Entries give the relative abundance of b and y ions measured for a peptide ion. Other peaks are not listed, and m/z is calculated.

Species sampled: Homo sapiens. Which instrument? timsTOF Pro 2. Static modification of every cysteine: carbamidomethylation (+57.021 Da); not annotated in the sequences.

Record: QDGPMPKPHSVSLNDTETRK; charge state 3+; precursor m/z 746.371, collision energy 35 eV
863.422(999) <y7>
488.757(791) <y8^2>
303.214(639) <y2>
1386.697(625) <y12>
854.952(582) <y15^2>
967.949(525) <b18^2>
997.510(511) <y18^2>
1063.538(464) <y9>
744.867(407) <b14^2>
1249.638(393) <y11>
749.379(369) <y6>
634.352(360) <y5>
1055.023(346) <y19^2>
533.304(322) <y4>
404.262(294) <y3>
976.506(284) <y8>
625.323(260) <y11^2>

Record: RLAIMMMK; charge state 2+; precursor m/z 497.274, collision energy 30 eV
454.314(999) <b4>
278.153(861) <y2>
585.354(746) <b5>
847.435(739) <b7>
716.395(688) <b6>
837.440(514) <y7>
540.234(174) <y4>

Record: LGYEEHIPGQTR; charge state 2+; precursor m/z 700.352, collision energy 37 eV
558.299(999) <y5>
729.320(584) <b6>
461.247(515) <y4>
937.485(457) <y8>
842.404(384) <b7>
808.442(338) <y7>
671.383(319) <y6>